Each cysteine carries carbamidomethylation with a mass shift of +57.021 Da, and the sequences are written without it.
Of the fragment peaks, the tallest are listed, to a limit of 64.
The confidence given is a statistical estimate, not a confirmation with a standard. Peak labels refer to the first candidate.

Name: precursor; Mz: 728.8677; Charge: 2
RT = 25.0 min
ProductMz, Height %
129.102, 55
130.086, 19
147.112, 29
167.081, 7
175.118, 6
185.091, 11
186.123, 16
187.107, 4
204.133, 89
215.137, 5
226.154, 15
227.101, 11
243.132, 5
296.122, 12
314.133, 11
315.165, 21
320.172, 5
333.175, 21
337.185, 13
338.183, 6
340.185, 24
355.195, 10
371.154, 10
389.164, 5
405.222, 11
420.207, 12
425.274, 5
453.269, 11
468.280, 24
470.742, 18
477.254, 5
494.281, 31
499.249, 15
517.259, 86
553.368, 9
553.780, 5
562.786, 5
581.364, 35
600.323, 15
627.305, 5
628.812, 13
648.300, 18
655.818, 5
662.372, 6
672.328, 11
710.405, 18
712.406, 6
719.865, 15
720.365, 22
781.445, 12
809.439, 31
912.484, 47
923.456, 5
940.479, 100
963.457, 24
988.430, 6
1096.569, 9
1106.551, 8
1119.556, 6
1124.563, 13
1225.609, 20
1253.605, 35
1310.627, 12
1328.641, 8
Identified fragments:
147.112 → y1 +K
204.133 → y2 +G
333.175 → y3 +E
420.207 → y4 +S
517.259 → y5 +P
648.300 → y6 +M
963.457 → y9 +PAF
1119.556 → y10 +R
628.812 → y11 2+ +H
672.328 → y12 2+ +S
338.183 → b3 +LSH
494.281 → b4 +R
662.372 → b6 +PA
809.439 → b7 +F
405.222 → b7 2+
940.479 → b8 +M
470.742 → b8 2+
1124.563 → b10 +PS
562.786 → b10 2+
1253.605 → b11 +E
627.305 → b11 2+
1310.627 → b12 +G
655.818 → b12 2+
129.102 → y1-H2O
130.086 → y1-NH3
186.123 → y2-H2O
187.107 → y2-NH3
315.165 → y3-H2O
499.249 → y5-H2O
320.172 → b3-H2O
477.254 → b4-NH3
923.456 → b8-NH3
1106.551 → b10-H2O
553.780 → b10-H2O 2+
781.445 → a7
912.484 → a8
1096.569 → a10
1225.609 → a11
719.865 → prec-H2O 2+
167.081 → int. PS-H2O
185.091 → int. PS
296.122 → int. PSE-H2O
314.133 → int. PSE
371.154 → int. PSEG
720.365 → prec-H2O 2+ iso1
Assignment: LSHRPAFMPSEGK
Conf.: firm, 99%
PTMs: none; Chemical formula: C64H101N19O18S; Calculated mass: 1455.7293 Da; Precursor error: -5.8 ppm; Protein: Alpha-actinin-3 (Actn3, O88990); Location: 360-372; Taxon: Mus musculus

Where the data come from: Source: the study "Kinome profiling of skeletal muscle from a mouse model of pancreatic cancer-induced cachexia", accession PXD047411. Organism of origin: Mus musculus. The sample: strain: C57BL/6J; material: quadriceps muscle; extract: multiplexed kinase inhibitor bead enrichment. Cleavage enzyme: trypsin. How were the spectra acquired? On Q Exactive HF, using HCD.